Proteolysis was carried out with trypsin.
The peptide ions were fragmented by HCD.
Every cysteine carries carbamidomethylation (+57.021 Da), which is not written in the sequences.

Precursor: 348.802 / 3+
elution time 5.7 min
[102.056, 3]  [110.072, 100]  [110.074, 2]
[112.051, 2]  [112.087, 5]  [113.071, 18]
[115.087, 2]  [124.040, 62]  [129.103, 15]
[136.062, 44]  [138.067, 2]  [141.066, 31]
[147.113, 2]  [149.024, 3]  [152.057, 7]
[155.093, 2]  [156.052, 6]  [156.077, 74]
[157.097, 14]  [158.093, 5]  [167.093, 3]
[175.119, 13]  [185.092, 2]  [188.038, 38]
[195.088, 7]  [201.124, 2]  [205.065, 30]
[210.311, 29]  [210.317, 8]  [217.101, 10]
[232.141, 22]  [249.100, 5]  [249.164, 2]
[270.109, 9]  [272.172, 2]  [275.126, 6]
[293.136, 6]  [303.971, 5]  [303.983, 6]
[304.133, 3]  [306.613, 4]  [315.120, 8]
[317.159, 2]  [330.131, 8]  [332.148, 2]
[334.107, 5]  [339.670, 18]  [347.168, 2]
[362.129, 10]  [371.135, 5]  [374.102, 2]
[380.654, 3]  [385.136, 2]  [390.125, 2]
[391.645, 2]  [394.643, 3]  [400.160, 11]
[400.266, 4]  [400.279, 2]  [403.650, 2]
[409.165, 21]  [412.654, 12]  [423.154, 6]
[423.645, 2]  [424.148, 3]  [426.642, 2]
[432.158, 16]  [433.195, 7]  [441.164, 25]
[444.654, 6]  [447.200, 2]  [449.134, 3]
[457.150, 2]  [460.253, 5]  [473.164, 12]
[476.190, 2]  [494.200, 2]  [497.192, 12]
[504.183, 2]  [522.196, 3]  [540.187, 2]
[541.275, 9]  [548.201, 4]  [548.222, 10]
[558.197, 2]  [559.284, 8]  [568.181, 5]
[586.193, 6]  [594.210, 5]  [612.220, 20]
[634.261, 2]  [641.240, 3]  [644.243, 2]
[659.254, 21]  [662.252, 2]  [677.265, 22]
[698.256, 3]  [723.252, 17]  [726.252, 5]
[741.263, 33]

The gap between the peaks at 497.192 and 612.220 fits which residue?
gap=115.028; residue=aspartate (D); residue mass=115.027

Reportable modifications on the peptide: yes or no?
Yep: oxidation on M3 and oxidation on M6.

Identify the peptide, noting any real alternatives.
* VGM(ox)EDM(ox)GHH (firm, 99%)

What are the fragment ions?
* 156.077 = y1
* 293.136 = y2
* 497.192 = y4
* 249.100 = y4 2+
* 612.220 = y5
* 306.613 = y5 2+
* 741.263 = y6
* 371.135 = y6 2+
* 444.654 = y7 2+
* 473.164 = y8 2+
* 157.097 = b2
* 304.133 = b3
* 548.201 = b5
* 138.067 = y1-H2O
* 275.126 = y2-H2O
* 332.148 = y3-H2O
* 433.195 = y4-CH4SO
* 217.101 = y4-CH4SO 2+
* 548.222 = y5-CH4SO
* 594.210 = y5-H2O
* 677.265 = y6-CH4SO
* 723.252 = y6-H2O
* 362.129 = y6-H2O 2+
* 412.654 = y7-CH4SO 2+
* 441.164 = y8-CH4SO 2+
* 129.103 = a2
* 334.107 = internal-GM(ox)E
* 449.134 = internal-GM(ox)ED
* 457.150 = internal-DM(ox)GH
* 102.056 = immonium E
* 110.072 = immonium H

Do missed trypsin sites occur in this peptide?
No missed sites.

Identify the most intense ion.
The signal at m/z 110.072 corresponds to immonium H, namely the immonium ion of histidine.

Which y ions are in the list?
y1, y2, y4, y5, y6, y7 and y8.

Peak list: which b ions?
b2, b3 and b5.